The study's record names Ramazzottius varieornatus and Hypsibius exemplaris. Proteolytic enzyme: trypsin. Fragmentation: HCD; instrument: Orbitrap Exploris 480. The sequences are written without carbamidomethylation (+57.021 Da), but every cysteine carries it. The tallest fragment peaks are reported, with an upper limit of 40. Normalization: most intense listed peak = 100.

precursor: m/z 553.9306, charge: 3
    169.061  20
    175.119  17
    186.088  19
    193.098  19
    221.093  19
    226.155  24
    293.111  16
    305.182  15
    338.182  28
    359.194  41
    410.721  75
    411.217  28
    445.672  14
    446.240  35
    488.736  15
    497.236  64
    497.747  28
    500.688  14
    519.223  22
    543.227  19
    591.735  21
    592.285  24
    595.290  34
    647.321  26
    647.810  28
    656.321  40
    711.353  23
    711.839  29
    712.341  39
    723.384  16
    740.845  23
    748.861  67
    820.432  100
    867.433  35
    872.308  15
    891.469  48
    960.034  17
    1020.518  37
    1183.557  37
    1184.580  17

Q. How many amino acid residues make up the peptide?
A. 13 residues long.

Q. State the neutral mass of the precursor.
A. From (m/z − 1.00728) × 3 we get 1658.770 Da.

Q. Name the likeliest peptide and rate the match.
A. YGQQYEAPKQEYR
Assignment confidence: confident, 99%
Other contenders: none

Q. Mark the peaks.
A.
m/z 175.119: y1 +R
m/z 338.182: y2 +Y
m/z 595.290: y4 +QE
m/z 723.384: y5 +K
m/z 820.432: y6 +P
m/z 410.721: y6++
m/z 891.469: y7 +A
m/z 446.240: y7++
m/z 1020.518: y8 +E
m/z 592.285: y9++ +Y
m/z 656.321: y10++ +Q
m/z 748.861: y12++ +GQ
m/z 221.093: b2 +YG
m/z 647.321: y10-H2O++
m/z 647.810: y10-NH3++
m/z 711.353: y11-H2O++
m/z 711.839: y11-NH3++
m/z 193.098: a2
m/z 186.088: internal GQ
m/z 226.155: internal PK
m/z 712.341: y11-NH3++ isotope

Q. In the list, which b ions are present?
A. b2.

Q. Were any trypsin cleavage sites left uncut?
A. The missed-cleavage count is 1, with no cut after K9.

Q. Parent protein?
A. Uncharacterized protein (RvY_17139-4, A0A1D1W1J5, Ramazzottius varieornatus), residues 180 to 192.

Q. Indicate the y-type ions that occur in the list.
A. y1, y2, y4, y5, y6, y7, y8, y9, y10 and y12.